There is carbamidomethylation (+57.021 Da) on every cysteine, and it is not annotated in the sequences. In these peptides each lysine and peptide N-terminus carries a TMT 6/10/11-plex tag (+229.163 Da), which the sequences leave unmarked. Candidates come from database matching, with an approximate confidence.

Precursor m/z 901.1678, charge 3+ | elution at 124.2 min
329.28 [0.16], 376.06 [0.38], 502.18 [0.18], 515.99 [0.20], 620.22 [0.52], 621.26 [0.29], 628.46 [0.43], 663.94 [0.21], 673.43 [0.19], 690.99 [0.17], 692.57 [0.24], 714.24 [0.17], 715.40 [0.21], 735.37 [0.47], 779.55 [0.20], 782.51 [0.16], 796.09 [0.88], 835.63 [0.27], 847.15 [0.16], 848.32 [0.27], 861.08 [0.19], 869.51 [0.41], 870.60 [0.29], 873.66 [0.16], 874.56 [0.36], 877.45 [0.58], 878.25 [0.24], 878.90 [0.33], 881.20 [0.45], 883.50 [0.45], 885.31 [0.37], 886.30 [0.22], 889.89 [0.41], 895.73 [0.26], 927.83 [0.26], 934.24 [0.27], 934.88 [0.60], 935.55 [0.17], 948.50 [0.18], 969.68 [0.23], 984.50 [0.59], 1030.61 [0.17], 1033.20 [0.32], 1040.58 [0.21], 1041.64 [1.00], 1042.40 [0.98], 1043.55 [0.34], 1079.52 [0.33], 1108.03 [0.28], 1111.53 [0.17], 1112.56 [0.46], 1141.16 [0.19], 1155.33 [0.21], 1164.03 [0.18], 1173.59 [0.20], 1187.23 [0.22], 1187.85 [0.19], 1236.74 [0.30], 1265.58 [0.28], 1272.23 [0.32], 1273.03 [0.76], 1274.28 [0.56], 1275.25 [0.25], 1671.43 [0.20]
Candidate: VSEQKPQATYYNVDMLK
Match confidence: near certain
Runners-up: none
Elemental formula: C113[13C]12H200N25[15N]3O35S
Calculated mass: 2700.4765 Da
Precursor mass error: +1.9 ppm
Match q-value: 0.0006
Observed mass: 2700.482 Da
Peak annotations:
329.28 [0.16] b1, 376.06 [0.38] y1, 502.18 [0.18] ?, 515.99 [0.20] b5(2+), 620.22 [0.52] y3, 621.26 [0.29] ?, 628.46 [0.43] b7(2+), 663.94 [0.21] b8(2+), 673.43 [0.19] b4, 690.99 [0.17] ?, 692.57 [0.24] ?, 714.24 [0.17] b9(2+), 715.40 [0.21] ?, 735.37 [0.47] y4, 779.55 [0.20] ?, 782.51 [0.16] ?, 796.09 [0.88] b10(2+), 835.63 [0.27] ?, 847.15 [0.16] ?, 848.32 [0.27] ?, 861.08 [0.19] ?, 869.51 [0.41] ?, 870.60 [0.29] ?, 873.66 [0.16] ?, 874.56 [0.36] ?, 877.45 [0.58] b11(2+), 878.25 [0.24] ?, 878.90 [0.33] ?, 881.20 [0.45] ?, 883.50 [0.45] ?, 885.31 [0.37] ?, 886.30 [0.22] ?, 889.89 [0.41] ?, 895.73 [0.26] ?, 927.83 [0.26] ?, 934.24 [0.27] ?, 934.88 [0.60] b12(2+), 935.55 [0.17] ?, 948.50 [0.18] y6, 969.68 [0.23] ?, 984.50 [0.59] b13(2+), 1030.61 [0.17] b5, 1033.20 [0.32] ?, 1040.58 [0.21] ?, 1041.64 [1.00] b14(2+), 1042.40 [0.98] ?, 1043.55 [0.34] ?, 1079.52 [0.33] y14(2+), 1108.03 [0.28] ?, 1111.53 [0.17] y7, 1112.56 [0.46] ?, 1141.16 [0.19] ?, 1155.33 [0.21] ?, 1164.03 [0.18] b16(2+), 1173.59 [0.20] ?, 1187.23 [0.22] y16(2+), 1187.85 [0.19] ?, 1236.74 [0.30] ?, 1265.58 [0.28] ?, 1272.23 [0.32] ?, 1273.03 [0.76] ?, 1274.28 [0.56] ?, 1275.25 [0.25] ?, 1671.43 [0.20] ?

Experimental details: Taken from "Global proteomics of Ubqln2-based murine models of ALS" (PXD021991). Species in the dataset: Homo sapiens and Mus musculus. Sample conditions: material: hippocampus; tmt channels: Ubqln2 knockout and wild type littermates mixed; method: TMT10-plex SPS-MS3, Orbitrap Fusion; fraction: 11. Digest: trypsin. Frag. method: CID. Fragment tolerance: 0.5 m/z.